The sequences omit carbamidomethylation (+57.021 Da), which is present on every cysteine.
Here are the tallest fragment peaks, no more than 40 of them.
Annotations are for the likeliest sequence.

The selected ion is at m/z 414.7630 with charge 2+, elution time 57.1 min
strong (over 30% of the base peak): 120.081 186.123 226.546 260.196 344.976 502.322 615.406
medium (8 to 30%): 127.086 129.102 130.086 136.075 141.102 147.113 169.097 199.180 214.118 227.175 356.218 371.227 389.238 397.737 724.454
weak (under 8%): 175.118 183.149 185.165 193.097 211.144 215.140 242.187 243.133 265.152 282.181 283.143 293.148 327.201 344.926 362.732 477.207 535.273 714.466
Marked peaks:
y1-H2O	129.102
y1-NH3	130.086
y1	147.113
a2	186.123
internal-LL-CO	199.180
b2	214.118
internal-LE-CO	215.140
internal-LL	227.175
y2-H2O	242.187
internal-LE	243.133
y2	260.196
b3	327.201
internal-LLE	356.218
y3-H2O	371.227
y3	389.238
y4	502.322
y5	615.406
Possible identities: {"NVLLEIK": "95%", "NVILEIK": "5%"}
Chemical formula: C38H69N9O11
Calculated monoisotopic mass: 827.5117 Da
Precursor mass error: -0.2 ppm
Intensity explained: 62%
Backbone bonds with an ion: 5 of 6
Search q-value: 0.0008
Observed mass: 827.511 Da
Residues whose order the peaks leave open: N1-V2

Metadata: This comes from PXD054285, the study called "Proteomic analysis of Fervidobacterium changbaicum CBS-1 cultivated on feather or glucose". Species of origin: Fervidobacterium changbaicum. The proteins underwent trypsin digestion. The instrument used was Orbitrap Exploris 480.